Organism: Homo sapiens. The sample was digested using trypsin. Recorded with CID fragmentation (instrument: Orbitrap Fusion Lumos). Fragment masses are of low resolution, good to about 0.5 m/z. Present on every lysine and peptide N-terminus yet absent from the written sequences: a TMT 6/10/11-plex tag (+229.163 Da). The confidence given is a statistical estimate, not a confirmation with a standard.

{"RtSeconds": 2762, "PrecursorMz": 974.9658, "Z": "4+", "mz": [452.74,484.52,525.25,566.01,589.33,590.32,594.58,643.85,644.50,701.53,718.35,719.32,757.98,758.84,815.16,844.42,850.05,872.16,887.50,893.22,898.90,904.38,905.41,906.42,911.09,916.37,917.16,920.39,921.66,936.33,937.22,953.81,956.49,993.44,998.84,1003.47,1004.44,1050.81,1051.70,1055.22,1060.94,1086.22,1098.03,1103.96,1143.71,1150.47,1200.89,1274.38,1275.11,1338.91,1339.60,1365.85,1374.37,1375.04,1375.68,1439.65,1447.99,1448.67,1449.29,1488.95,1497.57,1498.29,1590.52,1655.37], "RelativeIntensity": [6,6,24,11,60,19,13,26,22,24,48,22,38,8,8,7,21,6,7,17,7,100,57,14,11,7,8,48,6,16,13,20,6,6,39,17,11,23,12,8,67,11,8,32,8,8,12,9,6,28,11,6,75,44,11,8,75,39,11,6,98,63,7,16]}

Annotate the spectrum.
589.33 y5, 718.35 y6, 904.38 y7, 452.74 y7++, 1003.47 y8, 1150.47 y9, 484.52 b7++, 566.01 b8++, 594.58 b9++, 643.85 b10++, 701.53 b11++, 757.98 b12++, 815.16 b13++, 872.16 b14++, 936.33 b15++, 1050.81 b17++, 1086.22 b18++, 1143.71 b19++, 1200.89 b20++, 1274.38 b21++, 1338.91 b22++, 1374.37 b23++, 1447.99 b24++, 1590.52 b26++, 887.50 y7-NH3, 1497.57 y12 or b25++, 590.32 y5 isotope, 719.32 y6 isotope, 905.41 y7 isotope, 1004.44 y8 isotope

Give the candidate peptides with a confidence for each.
HAQGGTWYGVDINNEDIADNFEAFVWEPAM(ox)VR (0.99)

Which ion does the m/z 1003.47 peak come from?
The ion y8 accounts for m/z 1003.47: the last 8 residues (VWEPAMVR), charge 1+.